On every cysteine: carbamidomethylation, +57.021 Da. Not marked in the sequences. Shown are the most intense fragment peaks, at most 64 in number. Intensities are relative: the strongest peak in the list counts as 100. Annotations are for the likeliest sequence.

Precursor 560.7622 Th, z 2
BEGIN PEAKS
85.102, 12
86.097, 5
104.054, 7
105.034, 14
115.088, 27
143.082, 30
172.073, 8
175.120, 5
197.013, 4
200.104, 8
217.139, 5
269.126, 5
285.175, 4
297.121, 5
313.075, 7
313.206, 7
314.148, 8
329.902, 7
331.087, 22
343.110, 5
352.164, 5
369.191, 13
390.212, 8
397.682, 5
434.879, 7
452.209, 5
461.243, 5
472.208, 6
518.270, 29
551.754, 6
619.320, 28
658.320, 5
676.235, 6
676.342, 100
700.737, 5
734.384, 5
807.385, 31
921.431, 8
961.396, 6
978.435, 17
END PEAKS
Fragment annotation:
104.054,imm(M)
115.088,a2
143.082,b2
172.073,internal-GN
175.120,y1
200.104,b3
297.121,b4-NH3
314.148,b4
390.212,y4
452.209,y10-H2O^2
518.270,y6
551.754,precursor-H2O^2
619.320,y7
676.342,y8
807.385,y9
921.431,y10
ID: AAGNMGTGAGGTR - almost certain
Formula: C42H73N17O17S
Theoretical neutral mass: 1119.5091 Da
Mass error: +0.7 ppm

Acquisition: Protease: trypsin. Instrument | Q Exactive.